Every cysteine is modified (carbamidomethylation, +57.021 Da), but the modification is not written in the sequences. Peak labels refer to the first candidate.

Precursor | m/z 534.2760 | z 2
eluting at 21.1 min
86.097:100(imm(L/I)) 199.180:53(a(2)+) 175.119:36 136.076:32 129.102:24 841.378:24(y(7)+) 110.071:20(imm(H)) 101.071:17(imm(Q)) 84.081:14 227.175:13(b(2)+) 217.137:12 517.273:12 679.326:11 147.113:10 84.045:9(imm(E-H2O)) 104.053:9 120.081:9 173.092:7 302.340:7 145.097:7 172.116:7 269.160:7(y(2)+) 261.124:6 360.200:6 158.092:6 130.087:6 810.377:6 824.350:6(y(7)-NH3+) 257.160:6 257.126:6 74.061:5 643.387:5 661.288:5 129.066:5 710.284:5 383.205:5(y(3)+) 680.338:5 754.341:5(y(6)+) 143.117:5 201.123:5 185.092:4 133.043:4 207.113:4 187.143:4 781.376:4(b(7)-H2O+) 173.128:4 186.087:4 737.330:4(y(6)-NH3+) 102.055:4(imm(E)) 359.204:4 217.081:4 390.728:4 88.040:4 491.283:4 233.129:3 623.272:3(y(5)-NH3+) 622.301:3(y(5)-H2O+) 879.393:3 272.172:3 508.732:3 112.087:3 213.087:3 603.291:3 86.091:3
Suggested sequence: LLSNQENHI, 90%
Formula: C45H74N14O16 | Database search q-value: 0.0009 | Observed mass: 1066.537 Da

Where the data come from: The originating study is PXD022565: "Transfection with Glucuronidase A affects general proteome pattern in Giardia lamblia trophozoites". The sample is from Giardia duodenalis assemblage B. Recorded for this sample: strain: WBC6; material: trophozoites; genotype: wild type (untransfected); medium: modified TYI-S-33. Proteins were subjected to digestion with trypsin. Acquisition: HCD on Q Exactive HF.